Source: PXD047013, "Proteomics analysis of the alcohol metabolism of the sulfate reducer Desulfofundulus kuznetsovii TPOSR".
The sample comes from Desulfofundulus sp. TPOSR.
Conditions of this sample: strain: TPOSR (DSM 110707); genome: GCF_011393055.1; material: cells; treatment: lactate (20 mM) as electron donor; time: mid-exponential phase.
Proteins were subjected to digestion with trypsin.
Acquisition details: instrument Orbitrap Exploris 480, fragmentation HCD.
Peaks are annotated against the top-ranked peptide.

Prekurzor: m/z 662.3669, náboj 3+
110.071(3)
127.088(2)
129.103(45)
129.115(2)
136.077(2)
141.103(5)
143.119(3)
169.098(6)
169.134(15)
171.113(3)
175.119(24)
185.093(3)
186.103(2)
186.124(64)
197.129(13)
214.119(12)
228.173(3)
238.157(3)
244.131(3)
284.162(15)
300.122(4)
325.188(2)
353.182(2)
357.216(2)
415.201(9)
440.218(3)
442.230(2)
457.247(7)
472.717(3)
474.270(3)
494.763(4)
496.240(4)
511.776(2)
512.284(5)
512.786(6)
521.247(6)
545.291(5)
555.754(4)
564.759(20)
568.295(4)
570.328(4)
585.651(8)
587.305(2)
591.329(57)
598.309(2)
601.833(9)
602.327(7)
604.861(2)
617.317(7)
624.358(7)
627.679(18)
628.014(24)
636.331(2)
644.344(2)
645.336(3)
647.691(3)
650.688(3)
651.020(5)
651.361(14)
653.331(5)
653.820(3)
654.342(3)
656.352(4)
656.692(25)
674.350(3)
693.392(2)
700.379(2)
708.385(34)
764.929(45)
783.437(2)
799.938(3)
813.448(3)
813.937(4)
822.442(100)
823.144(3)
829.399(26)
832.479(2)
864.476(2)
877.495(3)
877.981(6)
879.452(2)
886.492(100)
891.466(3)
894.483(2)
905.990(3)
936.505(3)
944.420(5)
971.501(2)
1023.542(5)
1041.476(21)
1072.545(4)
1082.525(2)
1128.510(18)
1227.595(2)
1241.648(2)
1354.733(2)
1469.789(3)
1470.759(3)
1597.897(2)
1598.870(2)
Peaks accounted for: [(129.115, "imm(R)"), (175.119, "y1"), (186.124, "a2"), (214.119, "b2"), (228.173, "internal VK"), (244.131, "internal KD"), (325.188, "b3-NH3"), (357.216, "internal KDI"), (440.218, "b4-NH3"), (442.230, "internal DINV"), (457.247, "b4"), (474.270, "y4"), (494.763, "y9(2+)"), (545.291, "y10(2+)"), (570.328, "b5"), (591.329, "y16(3+)"), (601.833, "y11(2+)"), (651.361, "y12(2+)"), (656.692, "parent-NH3(3+)"), (674.350, "y6"), (708.385, "y13(2+)"), (764.929, "y14(2+)"), (783.437, "b7"), (813.937, "y15-NH3(2+)"), (822.442, "y15(2+)"), (877.981, "y16-NH3(2+)"), (886.492, "y16(2+)"), (905.990, "b17(2+)"), (971.501, "y9-NH3"), (1072.545, "y10-NH3")]
Shortlist:
1. NVKDINVLTGTRAEAIDR	0.99
PTMs: none
Error: +4.4 ppm
Intensity explained: 57%
Bond coverage: 11 of 17
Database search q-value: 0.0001
Order taken from the database: N1-V2, G10-R12, A13-E14, A15-D17